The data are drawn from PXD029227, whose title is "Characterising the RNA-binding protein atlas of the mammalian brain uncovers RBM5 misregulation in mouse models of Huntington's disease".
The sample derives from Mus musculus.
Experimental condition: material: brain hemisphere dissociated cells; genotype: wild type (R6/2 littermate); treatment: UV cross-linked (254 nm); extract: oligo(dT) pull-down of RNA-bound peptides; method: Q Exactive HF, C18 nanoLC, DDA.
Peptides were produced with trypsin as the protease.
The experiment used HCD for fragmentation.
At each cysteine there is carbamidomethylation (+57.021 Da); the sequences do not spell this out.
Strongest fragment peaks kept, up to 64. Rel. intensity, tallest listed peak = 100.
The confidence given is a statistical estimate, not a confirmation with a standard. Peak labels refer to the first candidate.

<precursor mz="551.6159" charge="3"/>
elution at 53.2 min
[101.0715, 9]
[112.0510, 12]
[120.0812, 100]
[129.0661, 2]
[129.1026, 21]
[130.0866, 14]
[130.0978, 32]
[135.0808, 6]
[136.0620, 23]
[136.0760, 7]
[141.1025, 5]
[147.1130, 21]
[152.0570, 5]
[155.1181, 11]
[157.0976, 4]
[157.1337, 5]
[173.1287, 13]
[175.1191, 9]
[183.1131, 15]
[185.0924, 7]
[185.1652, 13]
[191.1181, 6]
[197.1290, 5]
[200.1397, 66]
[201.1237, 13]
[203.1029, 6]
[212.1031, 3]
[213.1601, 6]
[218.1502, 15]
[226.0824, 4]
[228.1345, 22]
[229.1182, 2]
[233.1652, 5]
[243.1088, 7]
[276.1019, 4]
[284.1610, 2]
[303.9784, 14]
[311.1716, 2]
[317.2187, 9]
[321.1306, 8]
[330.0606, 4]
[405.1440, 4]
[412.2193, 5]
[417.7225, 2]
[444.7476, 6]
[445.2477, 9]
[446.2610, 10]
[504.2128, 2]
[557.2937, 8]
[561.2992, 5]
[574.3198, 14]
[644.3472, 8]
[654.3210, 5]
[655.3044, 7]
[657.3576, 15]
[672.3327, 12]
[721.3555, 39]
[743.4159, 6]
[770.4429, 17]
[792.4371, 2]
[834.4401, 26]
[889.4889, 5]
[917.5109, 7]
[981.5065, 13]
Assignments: y1 = 147.1130, y2 = 218.1502, y3 = 317.2187, y4 = 446.2610, y5 = 574.3198, y6 = 721.3555, y7 = 834.4401, y7 2+ = 417.7225, y8 = 981.5065, b2 = 228.1345, b6 = 672.3327, y1-H2O = 129.1026, y1-NH3 = 130.0866, y2-NH3 = 201.1237, y5-NH3 = 557.2937, y6-CH4SO = 657.3576, y7-CH4SO = 770.4429, y8-CH4SO = 917.5109, b3-H2O = 311.1716, b4-H2O = 412.2193, b6-H2O = 654.3210, b6-NH3 = 655.3044, a2 = 200.1397, int TT-H2O = 185.0924, int TT = 203.1029, int EV = 229.1182, int NQ = 243.1088, int M[Oxidation]Q = 276.1019, int M[Oxidation]QE = 405.1440, int M[Oxidation]QEV = 504.2128, Q immonium = 101.0715, F immonium = 120.0812
Possible peptides:
* NLTTNQFLM[Oxidation]QEVAK 99%
Modifications: oxidation on M9
Calculated mass: 1651.8240 Da
Explained intensity: 66%
Cleavages seen: 9 of 13
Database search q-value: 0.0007
Species: Mus musculus
Observed mass: 1651.826 Da
Stretches of unproven order: N1-L2, T3-Q6